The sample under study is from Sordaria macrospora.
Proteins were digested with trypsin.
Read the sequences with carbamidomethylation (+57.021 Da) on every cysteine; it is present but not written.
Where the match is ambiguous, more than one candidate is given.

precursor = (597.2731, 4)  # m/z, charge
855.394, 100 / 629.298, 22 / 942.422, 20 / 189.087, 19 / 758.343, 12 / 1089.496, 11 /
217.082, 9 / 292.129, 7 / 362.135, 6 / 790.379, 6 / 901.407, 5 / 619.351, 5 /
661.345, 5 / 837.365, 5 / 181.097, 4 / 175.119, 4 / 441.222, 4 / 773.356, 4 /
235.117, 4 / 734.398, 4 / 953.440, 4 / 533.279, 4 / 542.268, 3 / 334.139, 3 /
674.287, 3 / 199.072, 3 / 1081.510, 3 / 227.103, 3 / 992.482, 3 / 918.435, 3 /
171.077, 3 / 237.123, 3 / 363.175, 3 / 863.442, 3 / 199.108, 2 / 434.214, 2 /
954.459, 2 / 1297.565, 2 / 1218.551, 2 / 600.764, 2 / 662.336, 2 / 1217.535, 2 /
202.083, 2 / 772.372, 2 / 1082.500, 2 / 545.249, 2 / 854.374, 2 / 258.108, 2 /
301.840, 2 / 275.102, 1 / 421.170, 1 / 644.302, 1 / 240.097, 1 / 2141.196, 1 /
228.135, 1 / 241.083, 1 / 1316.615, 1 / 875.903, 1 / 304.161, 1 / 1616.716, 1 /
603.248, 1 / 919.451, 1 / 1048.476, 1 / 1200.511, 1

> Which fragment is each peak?
175.119  y1 +R
304.161  y2 +E
441.222  y3 +H
542.268  y4 +T
629.298  y5 +S
758.343  y6 +E
855.394  y7 +P
942.422  y8 +S
1089.496  y9 +F
545.249  y9^2
1316.615  y11 +VQ
217.082  b2 +DT
1297.565  b11
1200.511  y10-NH3
600.764  y10-NH3^2
199.072  b2-H2O
362.135  b3-H2O
189.087  a2
199.108  internal EP-CO
227.103  internal EP
228.135  internal VQ
235.117  internal PH
240.097  internal QE-H2O
258.108  internal QE
292.129  internal YQ
363.175  internal PHQ
421.170  internal YQE
434.214  internal PHQA
533.279  internal PHQAV
661.345  internal PHQAVQ

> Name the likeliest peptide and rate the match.
DTYQEPHQAVQFSPESTHER - 0.99

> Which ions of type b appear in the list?
b2 and b11.

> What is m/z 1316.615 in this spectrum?
For m/z 1316.615, the assignment is y11: the last 11 residues (VQFSPESTHER), charge 1+.

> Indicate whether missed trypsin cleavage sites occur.
No site was missed.

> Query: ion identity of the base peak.
That's y7 at m/z 855.394, in other words the last 7 residues (PESTHER), charge 1+.